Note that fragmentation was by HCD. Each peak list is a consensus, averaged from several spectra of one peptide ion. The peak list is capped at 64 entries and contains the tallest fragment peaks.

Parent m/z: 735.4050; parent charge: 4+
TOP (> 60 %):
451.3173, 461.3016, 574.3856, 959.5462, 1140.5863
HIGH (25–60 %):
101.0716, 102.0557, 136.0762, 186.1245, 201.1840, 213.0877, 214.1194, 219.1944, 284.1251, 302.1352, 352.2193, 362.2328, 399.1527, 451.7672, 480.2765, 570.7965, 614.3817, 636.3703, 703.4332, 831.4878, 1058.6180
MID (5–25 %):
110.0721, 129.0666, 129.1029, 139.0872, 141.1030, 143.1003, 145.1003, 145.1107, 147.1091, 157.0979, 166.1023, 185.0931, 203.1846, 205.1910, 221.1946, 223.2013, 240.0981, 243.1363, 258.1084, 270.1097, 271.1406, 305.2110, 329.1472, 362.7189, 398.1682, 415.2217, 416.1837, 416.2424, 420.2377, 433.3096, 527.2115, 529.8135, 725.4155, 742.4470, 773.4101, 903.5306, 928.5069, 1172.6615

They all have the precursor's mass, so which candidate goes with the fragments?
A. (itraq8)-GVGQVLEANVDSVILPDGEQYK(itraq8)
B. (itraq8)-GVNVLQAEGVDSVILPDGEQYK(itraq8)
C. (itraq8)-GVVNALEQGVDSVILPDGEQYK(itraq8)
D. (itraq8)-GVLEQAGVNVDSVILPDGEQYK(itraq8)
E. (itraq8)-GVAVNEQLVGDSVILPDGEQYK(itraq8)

(itraq8)-GVLEQAGVNVDSVILPDGEQYK(itraq8), labeled D.

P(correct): 99%
Annotation: 451.3173 -> y1, 461.3016 -> b2, 574.3856 -> b3, 1140.5863 -> y7, 959.5462 -> b7, 614.3817 -> y2, 703.4332 -> b4, 570.7965 -> y7²⁺, 214.1194 -> internal-VN, 102.0557 -> immonium E, 831.4878 -> b5, 136.0762 -> immonium Y, 101.0716 -> immonium Q, 284.1251 -> internal-VDS-H2O, 1058.6180 -> b8, 362.2328 -> b1, 213.0877 -> internal-PD, 302.1352 -> internal-VDS, 186.1245 -> internal-VN-CO, 399.1527 -> internal-PDGE, 305.2110 -> tag ion, 270.1097 -> internal-PDG, 129.1029 -> internal-GV-CO, 928.5069 -> y5, 185.0931 -> internal-PD-CO, 240.0981 -> internal-EQ-H2O, 329.1472 -> internal-EQA, 1172.6615 -> b9, 433.3096 -> a2, 129.0666 -> internal-AG, 157.0979 -> internal-GV, 742.4470 -> y3, 243.1363 -> internal-LE, 527.2115 -> internal-PDGEQ, 725.4155 -> y3-NH3, 415.2217 -> internal-DSVI, 416.1837 -> internal-NVDS, 258.1084 -> internal-EQ, 271.1406 -> internal-GVN